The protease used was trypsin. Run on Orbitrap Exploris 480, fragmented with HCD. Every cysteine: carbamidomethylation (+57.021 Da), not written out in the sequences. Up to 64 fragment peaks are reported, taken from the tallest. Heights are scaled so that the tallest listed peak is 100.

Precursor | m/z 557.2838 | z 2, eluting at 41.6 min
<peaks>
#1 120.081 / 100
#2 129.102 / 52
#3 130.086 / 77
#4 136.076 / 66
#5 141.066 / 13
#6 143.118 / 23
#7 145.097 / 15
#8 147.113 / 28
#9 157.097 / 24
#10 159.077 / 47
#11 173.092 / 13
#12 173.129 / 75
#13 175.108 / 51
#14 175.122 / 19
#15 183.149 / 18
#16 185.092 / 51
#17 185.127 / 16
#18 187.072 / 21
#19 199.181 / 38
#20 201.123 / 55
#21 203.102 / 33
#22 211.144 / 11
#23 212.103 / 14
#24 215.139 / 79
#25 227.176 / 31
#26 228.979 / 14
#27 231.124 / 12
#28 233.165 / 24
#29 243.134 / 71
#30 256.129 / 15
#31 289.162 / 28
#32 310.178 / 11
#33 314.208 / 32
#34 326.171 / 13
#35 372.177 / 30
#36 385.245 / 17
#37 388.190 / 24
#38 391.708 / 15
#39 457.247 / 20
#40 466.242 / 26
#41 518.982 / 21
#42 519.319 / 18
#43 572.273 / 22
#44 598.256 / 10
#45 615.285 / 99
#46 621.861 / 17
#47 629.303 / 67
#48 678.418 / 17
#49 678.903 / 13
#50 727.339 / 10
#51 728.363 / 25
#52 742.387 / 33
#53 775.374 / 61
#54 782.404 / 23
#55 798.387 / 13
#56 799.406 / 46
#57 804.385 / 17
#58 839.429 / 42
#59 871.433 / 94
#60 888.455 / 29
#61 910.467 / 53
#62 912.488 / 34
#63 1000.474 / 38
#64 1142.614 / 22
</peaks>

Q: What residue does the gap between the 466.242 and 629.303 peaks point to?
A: The peaks are 163.061 apart, matching tyrosine (Y) with residue mass 163.063.

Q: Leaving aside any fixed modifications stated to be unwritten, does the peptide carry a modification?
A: No, nothing to report.

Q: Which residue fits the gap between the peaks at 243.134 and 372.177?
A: Observed difference: 129.043. Matching residue: glutamate (E). Residue mass: 129.043.

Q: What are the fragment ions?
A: 175.122 = y1 | 466.242 = y4 | 629.303 = y5 | 742.387 = y6 | 871.433 = y7 | 1000.474 = y8 | 243.134 = b2 | 372.177 = b3 | 215.139 = a2 | 120.081 = Imm-F | 136.076 = Imm-Y

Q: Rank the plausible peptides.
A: IEEIYFSGR - 0.99

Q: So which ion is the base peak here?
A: What appears at m/z 120.081 is Imm-F, namely the immonium ion of phenylalanine.

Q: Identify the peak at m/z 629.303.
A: The ion at m/z 629.303 is y5, corresponding to the last 5 residues (YFSGR), charge 1+.

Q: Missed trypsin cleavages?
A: The peptide contains none.